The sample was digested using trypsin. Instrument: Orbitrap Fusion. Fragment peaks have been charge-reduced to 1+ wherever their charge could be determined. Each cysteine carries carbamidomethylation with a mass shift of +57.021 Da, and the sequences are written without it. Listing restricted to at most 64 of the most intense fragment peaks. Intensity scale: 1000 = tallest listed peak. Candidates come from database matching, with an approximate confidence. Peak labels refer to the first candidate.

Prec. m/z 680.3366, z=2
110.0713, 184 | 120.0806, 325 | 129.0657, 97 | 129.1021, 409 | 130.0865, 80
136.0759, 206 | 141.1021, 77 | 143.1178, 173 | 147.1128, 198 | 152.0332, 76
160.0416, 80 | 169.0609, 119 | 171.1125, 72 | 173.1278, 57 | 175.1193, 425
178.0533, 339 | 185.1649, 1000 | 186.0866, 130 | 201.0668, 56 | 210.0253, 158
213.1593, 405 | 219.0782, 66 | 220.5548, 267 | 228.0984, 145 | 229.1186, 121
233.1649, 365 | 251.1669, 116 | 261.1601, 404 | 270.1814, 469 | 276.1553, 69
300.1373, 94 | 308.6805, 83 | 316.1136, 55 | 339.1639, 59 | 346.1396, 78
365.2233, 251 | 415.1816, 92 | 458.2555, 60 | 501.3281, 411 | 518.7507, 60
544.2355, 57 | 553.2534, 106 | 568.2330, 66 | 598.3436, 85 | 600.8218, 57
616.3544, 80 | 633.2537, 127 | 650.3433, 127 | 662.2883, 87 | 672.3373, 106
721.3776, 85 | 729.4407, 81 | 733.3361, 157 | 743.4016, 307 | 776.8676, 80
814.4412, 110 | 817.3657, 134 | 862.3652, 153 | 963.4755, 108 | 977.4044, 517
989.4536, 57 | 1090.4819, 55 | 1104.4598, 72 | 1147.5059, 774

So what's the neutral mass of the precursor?
Taking the proton mass 1.00728 off the m/z and then multiplying by 2 gives 1358.659 Da.

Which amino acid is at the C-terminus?
K = lysine.

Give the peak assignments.
147.1128: y1 +K | 276.1553: y2 +E | 733.3361: y6 | 977.4044: y8 +DE | 1090.4819: y9 +I | 1147.5059: y10 +G | 213.1593: b2 +VL | 270.1814: b3 +G | 129.1021: y1-H2O | 130.0865: y1-NH3 | 185.1649: a2 | 316.1136: int(DEA) | 415.1816: int(GIDE)

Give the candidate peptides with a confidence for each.
VLGIDEAEQEEK
Estimated probability: 99%